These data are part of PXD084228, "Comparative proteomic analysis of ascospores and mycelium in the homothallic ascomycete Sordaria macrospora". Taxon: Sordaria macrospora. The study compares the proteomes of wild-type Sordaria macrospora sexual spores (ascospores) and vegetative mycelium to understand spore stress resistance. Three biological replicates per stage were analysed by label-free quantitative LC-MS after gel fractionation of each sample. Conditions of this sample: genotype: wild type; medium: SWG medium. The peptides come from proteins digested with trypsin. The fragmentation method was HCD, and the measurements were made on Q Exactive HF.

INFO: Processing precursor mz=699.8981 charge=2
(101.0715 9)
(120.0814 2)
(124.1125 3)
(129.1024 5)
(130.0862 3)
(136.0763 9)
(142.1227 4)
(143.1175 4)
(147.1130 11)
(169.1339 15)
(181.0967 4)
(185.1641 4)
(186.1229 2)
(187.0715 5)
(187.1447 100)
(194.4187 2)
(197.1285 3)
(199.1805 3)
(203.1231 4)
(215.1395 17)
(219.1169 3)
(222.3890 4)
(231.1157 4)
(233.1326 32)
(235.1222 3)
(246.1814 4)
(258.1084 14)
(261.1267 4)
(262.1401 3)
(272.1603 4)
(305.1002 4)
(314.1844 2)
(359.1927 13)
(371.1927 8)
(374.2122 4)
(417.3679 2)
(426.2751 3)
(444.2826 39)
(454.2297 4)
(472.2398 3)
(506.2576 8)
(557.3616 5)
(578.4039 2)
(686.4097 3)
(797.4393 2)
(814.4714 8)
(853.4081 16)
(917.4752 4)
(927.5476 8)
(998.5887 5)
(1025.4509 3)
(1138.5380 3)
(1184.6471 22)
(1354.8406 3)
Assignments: 147.1130 -> y1 +K | 246.1814 -> y2 +V | 444.2826 -> y4 +PT | 557.3616 -> y5 +L | 686.4097 -> y6 +E | 814.4714 -> y7 +Q | 927.5476 -> y8 +L | 998.5887 -> y9 +A | 1184.6471 -> y11 +GE | 215.1395 -> b2 +TI | 272.1603 -> b3 +G | 472.2398 -> b5 +EA | 129.1024 -> y1-H2O | 130.0862 -> y1-NH3 | 426.2751 -> y4-H2O | 797.4393 -> y7-NH3 | 197.1285 -> b2-H2O | 454.2297 -> b5-H2O | 187.1447 -> a2 | 187.0715 -> internal-GE | 258.1084 -> internal-QE | 371.1927 -> internal-LQE | 101.0715 -> Imm-Q
Top candidate: TIGEALQELPTVK
How sure: 99%
Modified residues: none
Theoretical neutral mass: 1397.7766 Da
Matched intensity: 62%
Bonds covered: 10 of 12
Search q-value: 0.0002
Protein match: Ornithine aminotransferase (SMACR_02234, A0A8S8ZBE3)
Taxon: Sordaria macrospora
Order not shown by the fragments: T1-I2, P10-T11